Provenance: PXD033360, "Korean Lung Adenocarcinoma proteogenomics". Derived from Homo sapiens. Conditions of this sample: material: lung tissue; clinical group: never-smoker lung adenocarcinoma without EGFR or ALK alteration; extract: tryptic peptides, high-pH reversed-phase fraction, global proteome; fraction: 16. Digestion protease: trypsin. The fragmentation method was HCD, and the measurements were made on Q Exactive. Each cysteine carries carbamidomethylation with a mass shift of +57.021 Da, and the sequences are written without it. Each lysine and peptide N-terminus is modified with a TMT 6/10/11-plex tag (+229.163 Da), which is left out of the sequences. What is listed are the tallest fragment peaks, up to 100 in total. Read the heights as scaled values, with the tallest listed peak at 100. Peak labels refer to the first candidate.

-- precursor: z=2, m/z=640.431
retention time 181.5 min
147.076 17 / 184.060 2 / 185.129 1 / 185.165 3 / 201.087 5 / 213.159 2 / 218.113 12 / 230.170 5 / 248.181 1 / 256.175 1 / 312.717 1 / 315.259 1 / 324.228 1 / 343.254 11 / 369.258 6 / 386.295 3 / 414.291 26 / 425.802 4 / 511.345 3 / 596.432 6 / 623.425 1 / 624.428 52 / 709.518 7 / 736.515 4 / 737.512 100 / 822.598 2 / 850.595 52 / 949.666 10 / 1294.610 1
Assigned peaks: y1 +Q 147.076, y2 +A 218.113, b1 +L 343.254, b2 +A 414.291, b3 +P 511.345, b4 +L 624.428, b5 +L 737.512, b6 +L 850.595, b7 +V 949.666, y2-NH3 201.087, a1 315.259, a2 386.295, a4 596.432, a5 709.518, a6 822.598, internal LA 185.129, internal LV-CO 185.165, internal LV 213.159, internal PLL 324.228, tag ion 230.170
Best hit: LAPLLLVLAQ (0.99)
Formula: C59[13C]4H111N12[15N]O14
Share of listed intensity explained: 94%
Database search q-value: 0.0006
From protein: UDP-glucose:glycoprotein glucosyltransferase 1 (UGGT1, Q9NYU2)
Residues: 1003-1012
Peptide ends: one end was not made by the enzyme
Residues the ladder does not order: none